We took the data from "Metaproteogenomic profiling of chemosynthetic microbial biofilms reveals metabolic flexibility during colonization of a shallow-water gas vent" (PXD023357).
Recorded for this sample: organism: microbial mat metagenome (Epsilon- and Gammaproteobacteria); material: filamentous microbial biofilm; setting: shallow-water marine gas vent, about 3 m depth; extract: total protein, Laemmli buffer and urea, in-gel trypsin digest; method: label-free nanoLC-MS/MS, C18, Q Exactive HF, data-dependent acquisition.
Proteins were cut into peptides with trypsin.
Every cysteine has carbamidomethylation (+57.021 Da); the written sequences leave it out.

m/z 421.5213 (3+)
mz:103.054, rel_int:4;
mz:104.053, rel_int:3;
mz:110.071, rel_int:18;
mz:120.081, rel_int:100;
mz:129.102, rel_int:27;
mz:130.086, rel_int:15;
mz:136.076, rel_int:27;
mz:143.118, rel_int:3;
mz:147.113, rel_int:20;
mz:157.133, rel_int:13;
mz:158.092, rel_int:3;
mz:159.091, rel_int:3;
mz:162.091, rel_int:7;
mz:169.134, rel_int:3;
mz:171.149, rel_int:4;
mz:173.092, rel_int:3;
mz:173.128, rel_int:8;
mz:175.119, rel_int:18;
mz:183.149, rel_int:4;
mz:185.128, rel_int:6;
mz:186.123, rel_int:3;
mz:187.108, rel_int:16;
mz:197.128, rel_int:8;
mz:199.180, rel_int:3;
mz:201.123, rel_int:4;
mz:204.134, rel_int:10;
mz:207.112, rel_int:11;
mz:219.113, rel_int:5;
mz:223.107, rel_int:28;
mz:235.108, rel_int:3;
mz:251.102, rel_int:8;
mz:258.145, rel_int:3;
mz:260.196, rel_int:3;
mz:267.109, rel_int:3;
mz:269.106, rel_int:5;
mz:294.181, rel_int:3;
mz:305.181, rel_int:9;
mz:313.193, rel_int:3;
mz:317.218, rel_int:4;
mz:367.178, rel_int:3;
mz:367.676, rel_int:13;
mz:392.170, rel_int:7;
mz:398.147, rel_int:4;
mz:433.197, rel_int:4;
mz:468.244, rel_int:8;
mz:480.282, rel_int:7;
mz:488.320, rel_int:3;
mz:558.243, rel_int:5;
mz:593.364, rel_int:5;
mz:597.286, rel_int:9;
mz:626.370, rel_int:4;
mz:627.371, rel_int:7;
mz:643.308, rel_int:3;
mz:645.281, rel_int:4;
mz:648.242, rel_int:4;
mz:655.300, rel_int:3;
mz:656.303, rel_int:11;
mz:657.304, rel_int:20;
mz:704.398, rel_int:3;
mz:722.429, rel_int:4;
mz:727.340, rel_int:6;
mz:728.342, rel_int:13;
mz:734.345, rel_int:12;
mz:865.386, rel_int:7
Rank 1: FSYMHEYTGK
Reliability: secure, 99%
Molecular formula: C58H79N13O17S
Calculated mass: 1261.5438 Da
Intensity explained: 63%
Residues whose order the peaks leave open: none
Assigned peaks:
104.053: immonium M
110.071: immonium H
120.081: immonium F
129.102: y1-H2O
130.086: y1-NH3
136.076: immonium Y
147.113: y1
186.123: y2-H2O
187.108: y2-NH3
204.134: y2
207.112: a2
223.107: int SY-CO
235.108: b2
251.102: int SY
267.109: int HE
269.106: int MH
305.181: y3
367.676: y6^2
398.147: int MHE
433.197: y7^2
468.244: y4
558.243: y9^2
597.286: y5
734.345: y6
865.386: y7